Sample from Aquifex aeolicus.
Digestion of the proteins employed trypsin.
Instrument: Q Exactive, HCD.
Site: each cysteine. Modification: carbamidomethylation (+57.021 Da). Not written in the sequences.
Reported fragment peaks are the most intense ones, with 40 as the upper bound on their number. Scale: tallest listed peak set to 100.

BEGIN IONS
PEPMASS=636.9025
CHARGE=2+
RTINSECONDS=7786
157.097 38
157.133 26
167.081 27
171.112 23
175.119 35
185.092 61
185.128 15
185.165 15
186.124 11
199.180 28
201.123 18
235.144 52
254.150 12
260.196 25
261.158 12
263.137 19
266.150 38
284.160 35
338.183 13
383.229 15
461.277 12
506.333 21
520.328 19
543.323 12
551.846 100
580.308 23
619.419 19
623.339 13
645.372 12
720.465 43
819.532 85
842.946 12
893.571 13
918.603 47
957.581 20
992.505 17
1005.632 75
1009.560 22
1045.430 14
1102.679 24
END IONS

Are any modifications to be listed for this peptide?
No, none.

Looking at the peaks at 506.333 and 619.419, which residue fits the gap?
The match is leucine or isoleucine (L/I): gap 113.086, residue mass 113.084.

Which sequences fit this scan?
VAPSVVTIFVIK
Confidence: near certain

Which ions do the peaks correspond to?
157.097  internal PS-CO
167.081  internal PS-H2O
171.112  b_2
185.092  internal PS
201.123  internal VT
260.196  y_2
261.158  internal IF
266.150  internal PSV-H2O
284.160  internal PSV
383.229  internal PSVV
461.277  internal VTIF
506.333  y_4
551.846  y_10++
619.419  y_5
720.465  y_6
819.532  y_7
918.603  y_8
1005.632  y_9
1102.679  y_10

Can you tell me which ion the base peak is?
The peak at m/z 551.846 comes from y_10++, that is, the last 10 residues (PSVVTIFVIK), charge 2+.

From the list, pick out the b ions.
b2.

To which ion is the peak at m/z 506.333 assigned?
Peak m/z 506.333 -> y_4: the last 4 residues (FVIK), charge 1+.

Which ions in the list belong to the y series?
y2, y4, y5, y6, y7, y8, y9 and y10.